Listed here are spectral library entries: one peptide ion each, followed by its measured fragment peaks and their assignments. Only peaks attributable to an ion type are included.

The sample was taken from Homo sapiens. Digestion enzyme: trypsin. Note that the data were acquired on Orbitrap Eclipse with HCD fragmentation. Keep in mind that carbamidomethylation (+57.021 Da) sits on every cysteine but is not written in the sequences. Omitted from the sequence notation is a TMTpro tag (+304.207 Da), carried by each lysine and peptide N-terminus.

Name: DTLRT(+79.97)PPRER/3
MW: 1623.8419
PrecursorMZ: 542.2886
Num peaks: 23
112.087 5 imm. R-NH3
157.108 6 y1-H2O
175.119 20 y1
286.150 4 y2-H2O
327.687 9 y5²⁺
351.213 3 internal PPR
369.206 3 y6-H3PO4²⁺
395.740 19 b4²⁺
420.241 29 b1
437.259 40 b5-H3PO4²⁺
480.255 7 internal PPRE
486.248 4 b5²⁺
509.628 100 precursor-H3PO4³⁺
521.289 13 b2
540.289 3 y4-NH3
554.322 21 y9-H3PO4²⁺
634.372 6 b3
636.356 10 y5-H2O
637.340 12 y5-NH3
654.366 25 y5
737.403 5 y6-H3PO4
773.446 4 b4-NH3
873.508 2 b5-H3PO4
Certainty: 99%

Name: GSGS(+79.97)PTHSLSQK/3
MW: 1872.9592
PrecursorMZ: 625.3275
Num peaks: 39
110.071 94 imm. H
207.087 8 internal HS-H2O
225.098 21 internal HS
305.214 14 tag ion
362.235 9 b1
449.267 15 b2
451.320 61 y1
455.738 40 b7-H3PO4²⁺
493.291 18 y6-H2O²⁺
495.721 10 b7-H2O²⁺
499.254 52 b8-H3PO4²⁺
502.296 28 y6²⁺
504.727 8 b7²⁺
506.289 13 b3
539.237 26 b8-H2O²⁺
548.243 12 b8²⁺
555.796 9 b9-H3PO4²⁺
561.368 4 y2-H2O
562.351 11 y2-NH3
575.310 94 b4-H3PO4
579.378 33 y2
592.342 4 y8-H2O²⁺
592.668 34 precursor-H3PO4³⁺
599.312 10 b10-H3PO4²⁺
601.346 9 y8²⁺
648.399 8 y3-H2O
649.384 4 y3-NH3
663.341 5 b11-H3PO4²⁺
666.410 100 y3
672.362 12 b5-H3PO4
673.286 4 b4
773.410 61 b6-H3PO4
779.494 49 y4
848.515 9 y5-H2O
849.502 4 y5-NH3
853.376 33 b6-H2O
866.525 75 y5
910.469 7 b7-H3PO4
1003.584 9 y6
Certainty: 99%

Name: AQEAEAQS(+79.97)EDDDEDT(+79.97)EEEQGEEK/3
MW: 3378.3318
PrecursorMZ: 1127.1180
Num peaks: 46
183.076 5 internal EA-H2O
201.086 6 internal EA
217.081 5 internal ED-CO
227.065 6 internal ED-H2O
231.060 7 internal DD
240.097 7 internal QE-H2O
241.081 25 internal EE-H2O
245.076 10 internal ED
258.108 7 internal QE
259.092 11 internal EE
305.214 34 tag ion
348.256 14 a1
360.103 7 internal EDD
376.251 57 b1
438.740 6 y5-H2O²⁺
451.319 70 y1
475.129 5 internal EDDD
476.315 8 a2
504.309 48 b2
562.351 16 y2-H2O
580.362 56 y2
605.357 17 a3
633.352 74 b3
676.394 10 a4
691.394 6 y3-H2O
704.388 67 b4
709.404 17 y3
748.413 8 y4-H2O
766.425 82 y4
805.436 18 a5
815.414 4 b5-H2O
816.407 5 b5-NH3
833.431 100 b5
876.471 9 y5-H2O
877.461 19 y5-NH3
886.456 7 b6-H2O
894.484 19 y5
904.468 50 b6
1005.518 11 y6-H2O
1023.526 18 y6
1032.525 20 b7
1101.546 10 b8-H3PO4
1134.559 5 y7-H2O
1152.568 10 y7
1230.585 6 b9-H3PO4
1231.592 7 b9-H3PO4 iso1
Certainty: 99%